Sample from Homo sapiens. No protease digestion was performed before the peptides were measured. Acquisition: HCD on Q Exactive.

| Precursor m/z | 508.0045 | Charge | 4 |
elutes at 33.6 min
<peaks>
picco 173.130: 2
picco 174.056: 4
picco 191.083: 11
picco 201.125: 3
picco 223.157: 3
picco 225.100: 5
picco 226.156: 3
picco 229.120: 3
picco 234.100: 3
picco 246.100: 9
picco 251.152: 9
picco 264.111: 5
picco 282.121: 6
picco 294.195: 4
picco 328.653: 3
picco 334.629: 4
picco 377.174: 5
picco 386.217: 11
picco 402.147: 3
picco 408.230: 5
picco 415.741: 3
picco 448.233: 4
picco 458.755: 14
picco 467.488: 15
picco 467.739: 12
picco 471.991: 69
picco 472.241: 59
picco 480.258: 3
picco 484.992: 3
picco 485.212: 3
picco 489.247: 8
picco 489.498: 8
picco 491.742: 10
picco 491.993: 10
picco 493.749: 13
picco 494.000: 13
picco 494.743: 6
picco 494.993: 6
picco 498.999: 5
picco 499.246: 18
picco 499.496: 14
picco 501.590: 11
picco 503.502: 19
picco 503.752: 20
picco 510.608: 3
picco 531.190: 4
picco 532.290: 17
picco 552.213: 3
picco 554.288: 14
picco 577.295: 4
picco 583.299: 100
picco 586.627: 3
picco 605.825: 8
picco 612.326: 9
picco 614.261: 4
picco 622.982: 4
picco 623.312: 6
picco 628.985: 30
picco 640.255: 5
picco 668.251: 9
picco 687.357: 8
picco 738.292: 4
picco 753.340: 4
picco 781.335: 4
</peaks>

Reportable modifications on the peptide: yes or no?
No modification to report.

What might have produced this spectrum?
{"GSHSMRYFFTSVSRPGRG": "99%"}

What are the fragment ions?
b3-H2O (264.111) | b3 (282.121) | b6++ (328.653) | y4 (386.217) | y8++ (408.230) | y9++ (458.755) | y16++++ (471.991) | y16++++ isotope (472.241) | y17++++ (493.749) | y17++++ isotope (494.000) | p-H2O++++ (503.502) | p-NH3++++ (503.752) | y13+++ (510.608) | y10++ (532.290) | y14+++ (554.288) | y15+++ (583.299) | y11++ (605.825) | y6-NH3 (612.326) | y16+++ (628.985) | y12++ (687.357)